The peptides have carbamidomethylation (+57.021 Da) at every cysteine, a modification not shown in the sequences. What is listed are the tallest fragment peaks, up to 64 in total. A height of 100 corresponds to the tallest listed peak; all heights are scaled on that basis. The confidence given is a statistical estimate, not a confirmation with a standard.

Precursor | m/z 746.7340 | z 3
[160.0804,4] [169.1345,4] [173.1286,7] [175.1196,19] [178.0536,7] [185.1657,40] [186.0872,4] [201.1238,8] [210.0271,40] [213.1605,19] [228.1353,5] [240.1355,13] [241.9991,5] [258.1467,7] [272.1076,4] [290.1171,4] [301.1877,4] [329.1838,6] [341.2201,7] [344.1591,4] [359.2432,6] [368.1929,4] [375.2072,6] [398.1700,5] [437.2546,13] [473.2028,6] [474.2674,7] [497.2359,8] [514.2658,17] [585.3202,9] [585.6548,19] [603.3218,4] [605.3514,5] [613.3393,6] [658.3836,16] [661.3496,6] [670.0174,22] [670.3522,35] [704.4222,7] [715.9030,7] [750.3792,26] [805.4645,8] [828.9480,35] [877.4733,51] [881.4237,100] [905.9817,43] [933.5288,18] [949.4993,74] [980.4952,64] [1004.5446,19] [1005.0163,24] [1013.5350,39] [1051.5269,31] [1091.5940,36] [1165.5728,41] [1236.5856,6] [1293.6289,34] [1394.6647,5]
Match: IVQSGPPEDIVLRPANDYVR
Confidence in the match: 90%
Backbone bonds with an ion: 9 of 19
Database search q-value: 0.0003
Order taken from the database: I1-V2, P7-E8, I10-D17, Y18-V19
Ion assignments:
175.1196 → y1
437.2546 → y3
658.3836 → y11++
715.9030 → y12++
828.9480 → y14++
877.4733 → y15++
905.9817 → y16++
949.4993 → y17++
1013.5350 → y18++
213.1605 → b2
341.2201 → b3
1005.0163 → y18-NH3++
185.1657 → a2
398.1700 → int PAND
Further peaks fit a co-eluting peptide: VTGANAVMFEDLAR/2 at m/z 747.37, with b2 201.1238, b3 258.1467, b4 329.1838, y3 359.2432, b6 514.2658, b7 613.3393, y7 881.4237, y8 980.4952, y9 1051.5269, y10 1165.5728, y12 1293.6289

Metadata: The protein sample was treated with trypsin for digestion. The spectra were recorded on Q Exactive.